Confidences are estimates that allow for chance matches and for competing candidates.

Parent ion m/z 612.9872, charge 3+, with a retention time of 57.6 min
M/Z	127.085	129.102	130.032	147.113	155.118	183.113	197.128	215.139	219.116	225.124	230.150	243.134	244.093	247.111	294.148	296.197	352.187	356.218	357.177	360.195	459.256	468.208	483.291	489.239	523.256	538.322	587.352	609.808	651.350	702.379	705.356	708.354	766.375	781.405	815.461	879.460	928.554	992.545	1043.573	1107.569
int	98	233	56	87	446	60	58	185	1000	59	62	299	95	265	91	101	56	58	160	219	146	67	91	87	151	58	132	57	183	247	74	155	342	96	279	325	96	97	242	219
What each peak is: 147.113 = y1+, 294.148 = y2+, 523.256 = y4+, 651.350 = y5+, 766.375 = y6+, 879.460 = y7+, 992.545 = y8+, 1107.569 = y9+, 247.111 = b2+, 360.195 = b3+, 489.239 = b4+, 129.102 = y1-H2O+, 230.150 = y2-CH4SO+, 459.256 = y4-CH4SO+, 587.352 = y5-CH4SO+, 702.379 = y6-CH4SO+, 815.461 = y7-CH4SO+, 1043.573 = y9-CH4SO+, 609.808 = y10-NH3++, 183.113 = b2-CH4SO+, 296.197 = b3-CH4SO+, 538.322 = b5-CH4SO+, 781.405 = b7-CH4SO+, 219.116 = a2+, 215.139 = int LE-CO, 225.124 = int LE-H2O, 243.134 = int LE, 244.093 = int QD, 356.218 = int LEL, 357.177 = int LQD
Suggested sequence: M[Oxidation]VLELQDLLDKTQM[Oxidation]K, 0.99
Modified residues: oxidation on M1 and oxidation on M14
Elemental formula: C78H137N19O27S2
Monoisotopic mass: 1835.9373 Da
Precursor mass error: +1.4 ppm
Matched intensity: 82%

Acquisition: The origin of the sample is Schistosoma mansoni. Proteolysis: trypsin.